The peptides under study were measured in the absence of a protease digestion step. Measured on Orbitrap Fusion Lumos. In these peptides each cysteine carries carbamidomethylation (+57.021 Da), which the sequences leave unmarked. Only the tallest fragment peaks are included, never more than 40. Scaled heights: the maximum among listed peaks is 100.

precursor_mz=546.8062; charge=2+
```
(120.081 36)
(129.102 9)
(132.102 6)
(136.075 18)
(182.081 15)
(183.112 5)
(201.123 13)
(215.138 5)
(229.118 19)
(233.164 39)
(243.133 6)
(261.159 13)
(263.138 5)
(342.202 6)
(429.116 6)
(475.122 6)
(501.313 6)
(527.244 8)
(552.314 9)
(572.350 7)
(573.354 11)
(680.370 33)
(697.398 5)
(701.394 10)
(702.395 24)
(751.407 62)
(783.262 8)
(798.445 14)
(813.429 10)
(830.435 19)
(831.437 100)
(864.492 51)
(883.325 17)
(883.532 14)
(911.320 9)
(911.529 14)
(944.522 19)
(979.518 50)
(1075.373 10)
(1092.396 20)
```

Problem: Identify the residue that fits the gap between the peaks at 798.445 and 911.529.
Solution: The distance between the peaks is 113.084, which fits the residue mass of leucine or isoleucine (L/I), 113.084.

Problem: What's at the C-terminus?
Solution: That is tyrosine (Y).

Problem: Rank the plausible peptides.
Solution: LDLAQRTLY, probability 99%

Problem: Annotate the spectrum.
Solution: 136.075 is immonium Y, 182.081 is y1, 201.123 is a2, 215.138 is TL internal, 229.118 is b2, 342.202 is b3, 552.314 is y4, 680.370 is y5, 697.398 is b6, 751.407 is y6, 798.445 is b7, 864.492 is y7, 883.532 is a8, 911.529 is b8, 979.518 is y8

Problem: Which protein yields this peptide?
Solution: Zinc finger protein 805 (ZNF805, Q5CZA5, Homo sapiens), residues 30 to 38; it is shared, with other genes numbering 4.

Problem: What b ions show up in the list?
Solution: b2, b3, b6, b7 and b8.

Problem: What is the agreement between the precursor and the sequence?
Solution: The calculated m/z is 546.8060, so the error is +0.3 ppm.

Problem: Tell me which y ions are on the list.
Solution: y1, y4, y5, y6, y7 and y8.